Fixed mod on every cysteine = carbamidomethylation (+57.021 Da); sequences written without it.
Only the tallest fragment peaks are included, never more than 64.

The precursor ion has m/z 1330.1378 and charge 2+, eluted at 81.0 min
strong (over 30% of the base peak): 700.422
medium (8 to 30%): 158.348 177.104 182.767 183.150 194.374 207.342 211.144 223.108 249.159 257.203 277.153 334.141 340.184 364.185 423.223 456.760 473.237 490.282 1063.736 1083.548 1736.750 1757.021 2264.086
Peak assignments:
490.282 y4
700.422 y6
277.153 b2
364.185 b3
249.159 a2
334.141 int(FDA)
340.184 int(PLE)
473.237 int(PIFD)
Candidate: YLSYTNPIFDAEDEEATPLETLK, 60%

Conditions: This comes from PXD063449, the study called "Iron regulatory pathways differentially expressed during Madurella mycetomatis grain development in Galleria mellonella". Sample source (organism): Madurella mycetomatis. Sample conditions: strain: MM55; material: mycelia; treatment: iron limitation; time: 7 days; medium: iron-deplete yeast nitrogen base with glucose and glutamine, pH 6.5; extract: SDS lysate, FASP tryptic digest. Cleavage enzyme: trypsin. MS/MS on Q Exactive, fragmentation by HCD.